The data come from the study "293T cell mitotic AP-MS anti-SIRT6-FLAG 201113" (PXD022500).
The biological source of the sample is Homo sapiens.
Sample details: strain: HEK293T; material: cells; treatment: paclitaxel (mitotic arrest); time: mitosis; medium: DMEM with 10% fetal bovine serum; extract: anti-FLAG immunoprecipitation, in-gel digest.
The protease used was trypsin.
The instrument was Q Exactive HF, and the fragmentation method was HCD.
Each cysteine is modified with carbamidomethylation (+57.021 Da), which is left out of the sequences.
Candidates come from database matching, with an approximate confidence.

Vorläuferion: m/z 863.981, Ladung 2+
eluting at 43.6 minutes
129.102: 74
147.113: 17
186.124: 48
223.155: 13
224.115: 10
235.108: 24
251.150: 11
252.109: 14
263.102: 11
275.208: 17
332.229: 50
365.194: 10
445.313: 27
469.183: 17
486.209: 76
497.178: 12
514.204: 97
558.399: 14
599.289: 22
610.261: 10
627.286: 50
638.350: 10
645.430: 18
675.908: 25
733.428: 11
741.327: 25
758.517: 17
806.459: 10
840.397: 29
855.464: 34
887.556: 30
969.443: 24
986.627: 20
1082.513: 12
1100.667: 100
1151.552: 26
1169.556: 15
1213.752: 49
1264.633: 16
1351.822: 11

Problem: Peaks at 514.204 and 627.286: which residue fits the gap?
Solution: It works out to 113.082, which fits leucine or isoleucine (L/I) (residue mass 113.084).

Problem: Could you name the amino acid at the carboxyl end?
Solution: It is lysine (K).

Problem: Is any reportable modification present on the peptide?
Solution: No.

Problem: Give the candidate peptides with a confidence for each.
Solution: {"DFNHINVELSLLGKK": "secure, 99%"}

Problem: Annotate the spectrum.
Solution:
147.113: y1
275.208: y2
332.229: y3
445.313: y4
558.399: y5
645.430: y6
758.517: y7
887.556: y8
986.627: y9
1100.667: y10
1213.752: y11
675.908: y12^2
806.459: y14^2
263.102: b2
514.204: b4
627.286: b5
741.327: b6
840.397: b7
969.443: b8
1169.556: b10
129.102: y1-H2O
497.178: b4-NH3
610.261: b5-NH3
1151.552: b10-H2O
1264.633: b11-H2O
235.108: a2
486.209: a4
599.289: a5
855.464: parent-NH3^2
186.124: int(GK)
223.155: int(HI-CO)
224.115: int(NH-CO)
251.150: int(HI)
252.109: int(NH)
365.194: int(NHI)

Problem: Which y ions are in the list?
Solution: y1, y2, y3, y4, y5, y6, y7, y8, y9, y10, y11, y12 and y14.

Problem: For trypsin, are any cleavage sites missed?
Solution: Cleavage was missed after K14, for a total of 1.

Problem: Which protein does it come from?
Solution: Large ribosomal subunit protein uL6 (RPL9, P32969), residues 37 to 51.

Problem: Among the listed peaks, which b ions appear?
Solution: b2, b4, b5, b6, b7, b8 and b10.